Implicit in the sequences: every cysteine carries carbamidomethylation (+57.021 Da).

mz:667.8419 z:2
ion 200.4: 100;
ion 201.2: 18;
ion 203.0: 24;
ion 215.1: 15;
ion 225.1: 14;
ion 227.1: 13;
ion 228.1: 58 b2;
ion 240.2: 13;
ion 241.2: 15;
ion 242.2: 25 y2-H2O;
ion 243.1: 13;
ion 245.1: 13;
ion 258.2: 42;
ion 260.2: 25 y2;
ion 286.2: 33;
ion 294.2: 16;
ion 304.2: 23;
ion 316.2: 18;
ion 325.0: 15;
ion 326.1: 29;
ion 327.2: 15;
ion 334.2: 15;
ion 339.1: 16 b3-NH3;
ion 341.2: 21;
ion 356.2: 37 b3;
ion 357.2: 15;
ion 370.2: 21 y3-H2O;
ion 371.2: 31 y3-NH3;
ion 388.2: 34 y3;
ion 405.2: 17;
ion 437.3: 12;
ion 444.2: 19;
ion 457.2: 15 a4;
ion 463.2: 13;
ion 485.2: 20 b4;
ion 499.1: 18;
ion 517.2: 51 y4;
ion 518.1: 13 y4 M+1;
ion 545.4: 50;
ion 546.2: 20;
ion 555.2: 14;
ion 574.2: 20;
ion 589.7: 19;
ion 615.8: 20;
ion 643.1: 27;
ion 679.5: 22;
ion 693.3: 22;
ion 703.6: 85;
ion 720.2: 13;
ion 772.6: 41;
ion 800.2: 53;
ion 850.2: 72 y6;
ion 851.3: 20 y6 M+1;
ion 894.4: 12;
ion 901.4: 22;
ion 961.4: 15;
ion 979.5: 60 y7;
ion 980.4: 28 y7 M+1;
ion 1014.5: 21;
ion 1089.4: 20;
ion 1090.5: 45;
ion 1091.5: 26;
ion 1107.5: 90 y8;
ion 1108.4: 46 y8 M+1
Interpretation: NIQEFWEQLK
P(correct): 99%
Competing matches: none found
Elemental formula: C62H91N15O18; Cleavages seen: 6 of 9; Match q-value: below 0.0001; Protein: Polyketide synthase PksM (pksM, P40872); Species: Bacillus subtilis; Measured neutral mass: 1333.669 Da; Residues whose order the peaks leave open: N1-I2, F5-W6, L9-K10

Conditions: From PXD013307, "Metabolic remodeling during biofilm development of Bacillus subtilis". The analysed material came from Bacillus subtilis subsp. subtilis NCIB 3610 = ATCC 6051 = DSM 10. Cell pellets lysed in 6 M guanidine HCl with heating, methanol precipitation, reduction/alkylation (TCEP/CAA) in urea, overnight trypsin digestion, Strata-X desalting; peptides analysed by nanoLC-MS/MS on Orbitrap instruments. Conditions of this sample: strain: NCIB 3610; material: pellicle biofilm cells; time: 32 h. The protease used was trypsin. Fragmentation | HCD. Low-resolution MS/MS; allow 0.5 m/z on fragment masses.